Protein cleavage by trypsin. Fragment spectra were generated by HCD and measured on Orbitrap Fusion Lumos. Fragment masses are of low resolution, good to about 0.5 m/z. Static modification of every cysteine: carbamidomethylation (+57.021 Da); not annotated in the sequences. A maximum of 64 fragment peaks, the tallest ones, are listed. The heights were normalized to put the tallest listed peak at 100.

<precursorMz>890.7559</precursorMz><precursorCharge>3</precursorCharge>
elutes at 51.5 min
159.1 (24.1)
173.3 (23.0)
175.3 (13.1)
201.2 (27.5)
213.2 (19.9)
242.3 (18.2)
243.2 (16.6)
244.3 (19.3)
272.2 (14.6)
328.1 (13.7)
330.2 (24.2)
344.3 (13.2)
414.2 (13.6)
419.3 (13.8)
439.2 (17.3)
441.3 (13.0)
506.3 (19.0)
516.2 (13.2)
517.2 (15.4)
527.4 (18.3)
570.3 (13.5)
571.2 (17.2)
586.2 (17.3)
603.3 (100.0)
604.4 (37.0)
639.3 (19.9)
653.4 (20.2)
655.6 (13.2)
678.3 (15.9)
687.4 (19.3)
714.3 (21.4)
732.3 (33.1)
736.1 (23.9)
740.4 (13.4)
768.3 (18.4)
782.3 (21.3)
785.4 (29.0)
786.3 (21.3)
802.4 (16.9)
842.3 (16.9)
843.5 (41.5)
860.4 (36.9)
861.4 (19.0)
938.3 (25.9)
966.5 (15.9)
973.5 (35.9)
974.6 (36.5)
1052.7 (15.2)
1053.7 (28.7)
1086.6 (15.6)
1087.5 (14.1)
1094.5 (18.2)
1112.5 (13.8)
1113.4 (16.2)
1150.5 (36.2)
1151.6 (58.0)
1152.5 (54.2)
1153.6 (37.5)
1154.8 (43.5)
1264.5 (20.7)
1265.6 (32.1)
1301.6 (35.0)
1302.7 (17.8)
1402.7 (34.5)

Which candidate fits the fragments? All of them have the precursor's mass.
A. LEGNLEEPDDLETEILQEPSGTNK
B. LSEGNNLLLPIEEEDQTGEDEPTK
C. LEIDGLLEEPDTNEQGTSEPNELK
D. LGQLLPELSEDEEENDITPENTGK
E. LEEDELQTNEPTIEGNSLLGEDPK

(A)

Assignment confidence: confident
Fragment matches:
272.2,a3
344.3,y3-H2O
414.2,b4
419.3,y4
506.3,y5
527.4,b5
603.3,y6
604.4,y6 M+1
639.3,b6-NH3
678.3,b12(2+)
714.3,y7-H2O or y13-H2O(2+)
732.3,y7
768.3,b7-NH3
785.4,b7
860.4,y8
861.4,y8 M+1
973.5,y9
1086.6,y10
1094.5,b10-H2O
1112.5,b10
1154.8,b21(2+)